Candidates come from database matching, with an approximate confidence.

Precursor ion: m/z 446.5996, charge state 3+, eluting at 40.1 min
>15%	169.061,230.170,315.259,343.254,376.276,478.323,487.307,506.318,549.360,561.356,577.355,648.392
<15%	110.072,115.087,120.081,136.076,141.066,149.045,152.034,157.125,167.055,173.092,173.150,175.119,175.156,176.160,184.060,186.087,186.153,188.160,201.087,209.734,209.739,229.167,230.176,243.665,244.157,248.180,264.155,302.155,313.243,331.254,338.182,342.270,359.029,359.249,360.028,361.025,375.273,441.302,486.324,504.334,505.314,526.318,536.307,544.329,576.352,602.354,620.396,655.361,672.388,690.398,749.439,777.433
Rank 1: (tmt)-LYAAEGQK(tmt) (confidence 0.99)
Mods: a TMT 6/10/11-plex tag on the N-terminus and a TMT 6/10/11-plex tag on K8
Elemental formula: C55[13C]8H102N12[15N]2O17
Mass error: +1.0 ppm
Matched intensity: 80%
Backbone bonds with an ion: 7 of 7
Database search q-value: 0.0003
Source protein: Cullin-4B (CUL4B, Q13620)
Species: Homo sapiens
Observed mass: 1336.777 Da
Peak assignments: b3 at 577.355; b2 at 506.318; y1 at 376.276; whole tag at 230.170; b1 at 343.254; b4 at 648.392; y3 at 561.356; y2-NH3 at 487.307; a3 at 549.360; a1 at 315.259; a2 at 478.323; y2 at 504.334; y2-NH3(2+) at 244.157; a4 at 620.396; internal-GQ at 186.087; y3-NH3 at 544.329; y4-H2O at 672.388; Imm-Y at 136.076; internal-AE at 201.087; b5 at 777.433; y4 at 690.398; internal-AE-CO at 173.092; a5 at 749.439; y2-H2O at 486.324; y1-NH3 at 359.249

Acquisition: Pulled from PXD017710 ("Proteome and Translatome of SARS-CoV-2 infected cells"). Biological source: Homo sapiens. Conditions of this sample: run type: fraction series; material: cells; fraction: 4. Digestion was done with trypsin. MS2 spectra: HCD, acquired on Q Exactive HF.